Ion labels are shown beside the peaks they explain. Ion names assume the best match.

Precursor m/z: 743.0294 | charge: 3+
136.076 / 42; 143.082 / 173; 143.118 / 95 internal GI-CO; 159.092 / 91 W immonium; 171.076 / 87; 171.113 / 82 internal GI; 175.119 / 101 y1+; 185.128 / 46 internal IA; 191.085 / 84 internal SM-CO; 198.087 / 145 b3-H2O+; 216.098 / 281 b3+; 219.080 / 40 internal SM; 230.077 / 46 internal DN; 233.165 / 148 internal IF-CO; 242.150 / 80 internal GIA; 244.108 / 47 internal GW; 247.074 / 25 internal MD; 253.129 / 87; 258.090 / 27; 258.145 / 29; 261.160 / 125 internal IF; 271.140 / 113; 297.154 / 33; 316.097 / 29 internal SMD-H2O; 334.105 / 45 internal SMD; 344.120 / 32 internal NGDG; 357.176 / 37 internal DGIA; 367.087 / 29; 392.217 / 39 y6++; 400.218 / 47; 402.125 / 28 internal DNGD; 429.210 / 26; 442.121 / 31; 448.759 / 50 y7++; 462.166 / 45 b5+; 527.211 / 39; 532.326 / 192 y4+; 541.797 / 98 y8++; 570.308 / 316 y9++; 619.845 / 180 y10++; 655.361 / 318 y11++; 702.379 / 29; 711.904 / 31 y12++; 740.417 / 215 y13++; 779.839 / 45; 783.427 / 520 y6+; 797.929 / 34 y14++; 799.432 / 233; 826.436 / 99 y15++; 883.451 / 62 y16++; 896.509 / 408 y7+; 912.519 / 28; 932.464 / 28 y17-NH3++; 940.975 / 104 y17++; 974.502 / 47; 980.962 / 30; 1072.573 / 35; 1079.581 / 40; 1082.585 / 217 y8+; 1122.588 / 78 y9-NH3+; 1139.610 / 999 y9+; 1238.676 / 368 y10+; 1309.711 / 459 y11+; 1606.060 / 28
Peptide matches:
#1 AGSMDNGDGIAVGWLGH[Carbamidomethyl]PIFR (moderate)
Observed mass: 2226.066 Da

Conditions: The biological material was derived from Cajanus cajan. Recorded for this sample: material: leaf. The proteins underwent trypsin digestion. Instrument used: Q Exactive HF.